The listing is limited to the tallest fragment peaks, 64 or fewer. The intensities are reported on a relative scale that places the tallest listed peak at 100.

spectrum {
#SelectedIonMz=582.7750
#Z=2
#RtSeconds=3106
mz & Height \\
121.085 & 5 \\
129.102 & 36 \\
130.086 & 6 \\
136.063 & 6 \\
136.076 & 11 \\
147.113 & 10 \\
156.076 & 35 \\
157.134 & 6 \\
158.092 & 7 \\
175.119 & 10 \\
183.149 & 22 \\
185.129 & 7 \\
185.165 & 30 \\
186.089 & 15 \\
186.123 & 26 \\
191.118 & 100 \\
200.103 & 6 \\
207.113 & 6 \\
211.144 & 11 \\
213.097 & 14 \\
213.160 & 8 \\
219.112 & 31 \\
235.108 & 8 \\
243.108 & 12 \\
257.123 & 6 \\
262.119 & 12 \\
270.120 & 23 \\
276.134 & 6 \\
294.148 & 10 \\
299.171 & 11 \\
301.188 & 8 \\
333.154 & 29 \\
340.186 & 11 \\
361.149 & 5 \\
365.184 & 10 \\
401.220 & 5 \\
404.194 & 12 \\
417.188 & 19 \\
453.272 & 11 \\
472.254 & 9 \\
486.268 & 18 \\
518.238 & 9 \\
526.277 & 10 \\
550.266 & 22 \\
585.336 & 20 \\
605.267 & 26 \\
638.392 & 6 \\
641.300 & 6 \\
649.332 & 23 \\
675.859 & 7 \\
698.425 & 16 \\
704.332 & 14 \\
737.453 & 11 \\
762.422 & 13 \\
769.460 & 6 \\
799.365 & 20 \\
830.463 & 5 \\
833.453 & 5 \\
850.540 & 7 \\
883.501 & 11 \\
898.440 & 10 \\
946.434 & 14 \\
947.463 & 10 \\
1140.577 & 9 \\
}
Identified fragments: y1 +H at 156.076 | y2 +G at 213.097 | y3 +G at 270.120 | y4 +F at 417.188 | y5 +T at 518.238 | y6 +S at 605.267 | y7 +V at 704.332 | y10 +GGQ at 946.434 | b2 +AF at 219.112 | b3 +G at 276.134 | b4 +G at 333.154 | a2 at 191.118 | internal GGQ at 243.108 | internal FGG at 262.119
Candidates:
* AFGGQVSTFGGH 0.99
Elemental formula: C52H73N15O16
Calculated monoisotopic mass: 1163.5360 Da
Error: -0.4 ppm
Intensity explained: 38%
Bonds covered: 10 of 11
Source protein: ABC-type transporter, periplasmic component (Rmet_3513, Q1LHJ1)
Location: 295-306
Neutral mass: 1163.535 Da
Peptide ends: one end was not made by the enzyme
Order not shown by the fragments: A1-F2

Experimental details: The specimen is from Cupriavidus metallidurans CH34. Conditions of this sample: medium: Tris-buffered mineral salt medium with sodium gluconate. Peptides were generated by digestion with trypsin. Setup: Orbitrap Exploris 480, HCD.